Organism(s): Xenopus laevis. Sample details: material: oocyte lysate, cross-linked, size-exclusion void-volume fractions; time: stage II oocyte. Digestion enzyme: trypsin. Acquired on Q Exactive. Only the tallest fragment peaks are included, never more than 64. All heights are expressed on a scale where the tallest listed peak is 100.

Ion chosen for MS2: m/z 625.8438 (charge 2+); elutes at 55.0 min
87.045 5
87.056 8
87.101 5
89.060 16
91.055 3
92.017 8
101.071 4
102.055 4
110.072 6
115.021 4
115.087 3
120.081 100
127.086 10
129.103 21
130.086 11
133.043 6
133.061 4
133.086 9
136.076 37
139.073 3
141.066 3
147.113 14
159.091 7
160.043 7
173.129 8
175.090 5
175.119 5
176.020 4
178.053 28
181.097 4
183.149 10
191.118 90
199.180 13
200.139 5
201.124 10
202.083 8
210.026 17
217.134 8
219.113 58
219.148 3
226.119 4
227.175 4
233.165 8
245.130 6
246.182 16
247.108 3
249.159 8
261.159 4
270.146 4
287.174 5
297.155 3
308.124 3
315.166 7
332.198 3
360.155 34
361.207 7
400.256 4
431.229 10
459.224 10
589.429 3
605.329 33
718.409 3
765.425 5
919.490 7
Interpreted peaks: 87.06 -> N immonium | 120.08 -> F immonium | 129.10 -> y1-H2O | 130.09 -> y1-NH3 | 147.11 -> y1 | 173.13 -> internal IS-CO | 191.12 -> a2 | 201.12 -> internal IS | 202.08 -> internal SN | 217.13 -> internal PF-CO | 219.11 -> b2 | 233.17 -> internal FI-CO | 245.13 -> internal PF | 246.18 -> y2 | 261.16 -> internal FI | 297.16 -> internal ISN-H2O | 315.17 -> internal ISN | 332.20 -> b3 | 360.16 -> internal PFD | 361.21 -> y3 | 459.22 -> internal PFDV | 605.33 -> y5 | 718.41 -> y6 | 919.49 -> y8
Putative peptide: AFISNIPFDVK
Probability: 0.99
Modified residues: none
Formula: C60H91N13O16
Mass error: +1.9 ppm
Matched intensity: 62%
Neutral mass: 1249.673 Da
Order not fixed by the main ion series: A1-F2, S4-N5, P7-F8